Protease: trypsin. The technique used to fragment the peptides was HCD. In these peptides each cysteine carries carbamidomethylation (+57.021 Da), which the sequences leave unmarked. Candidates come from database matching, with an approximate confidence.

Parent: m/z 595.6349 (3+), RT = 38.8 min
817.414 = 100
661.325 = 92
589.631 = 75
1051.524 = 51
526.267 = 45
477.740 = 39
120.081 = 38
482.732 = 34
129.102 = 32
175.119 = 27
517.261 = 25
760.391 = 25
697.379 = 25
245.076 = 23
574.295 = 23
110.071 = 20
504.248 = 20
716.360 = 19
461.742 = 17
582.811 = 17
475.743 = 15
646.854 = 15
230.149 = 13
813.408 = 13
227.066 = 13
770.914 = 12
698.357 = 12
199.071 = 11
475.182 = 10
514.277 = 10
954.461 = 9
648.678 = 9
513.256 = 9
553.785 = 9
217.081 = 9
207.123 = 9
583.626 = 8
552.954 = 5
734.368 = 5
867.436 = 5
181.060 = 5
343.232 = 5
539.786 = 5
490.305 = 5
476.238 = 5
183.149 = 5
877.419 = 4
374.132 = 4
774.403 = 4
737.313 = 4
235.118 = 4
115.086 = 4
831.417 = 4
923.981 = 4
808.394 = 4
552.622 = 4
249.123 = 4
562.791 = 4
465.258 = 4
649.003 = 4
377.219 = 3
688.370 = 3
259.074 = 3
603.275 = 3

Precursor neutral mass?
The calculation (m/z − 1.00728) × 3 returns 1783.883 Da.

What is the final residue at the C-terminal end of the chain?
Arginine, R.

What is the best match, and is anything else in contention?
EDFTKIPHGVSGVQDR
Chance of being right: 99%

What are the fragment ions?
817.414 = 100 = y8
661.325 = 92 = y6
589.631 = 75 = prec-H2O^3
1051.524 = 51 = y10
526.267 = 45 = y10^2
477.740 = 39 = y9^2
120.081 = 38 = immonium F
482.732 = 34 = ?
129.102 = 32 = ?
175.119 = 27 = y1
517.261 = 25 = y10-H2O^2
760.391 = 25 = y7
697.379 = 25 = y13^2
245.076 = 23 = b2
574.295 = 23 = y5
110.071 = 20 = immonium H
504.248 = 20 = b9-H2O^2
716.360 = 19 = b6-H2O
461.742 = 17 = ?
582.811 = 17 = y11^2
475.743 = 15 = b8-H2O^2
646.854 = 15 = y12^2
230.149 = 13 = int(TK)
813.408 = 13 = b7-H2O
227.066 = 13 = b2-H2O
770.914 = 12 = y14^2
698.357 = 12 = ?
199.071 = 11 = ?
475.182 = 10 = b4-H2O
514.277 = 10 = y14^3
954.461 = 9 = y9
648.678 = 9 = ?
513.256 = 9 = b9^2
553.785 = 9 = b10-H2O^2
217.081 = 9 = a2
207.123 = 9 = int(PH-CO)
583.626 = 8 = ?
552.954 = 5 = y15^3 iso1
734.368 = 5 = b6
867.436 = 5 = ?
181.060 = 5 = ?
343.232 = 5 = int(TKI)
539.786 = 5 = ?
490.305 = 5 = int(FTKI)
476.238 = 5 = ?
183.149 = 5 = ?
877.419 = 4 = ?
374.132 = 4 = b3-H2O
774.403 = 4 = ?
737.313 = 4 = ?
235.118 = 4 = int(PH)
115.086 = 4 = ?
831.417 = 4 = b7
923.981 = 4 = ?
808.394 = 4 = ?
552.622 = 4 = y15^3
249.123 = 4 = int(FT)
562.791 = 4 = b10^2
465.258 = 4 = y13^3
649.003 = 4 = ?
377.219 = 3 = int(FTK)
688.370 = 3 = y13-H2O^2
259.074 = 3 = ?
603.275 = 3 = b5-H2O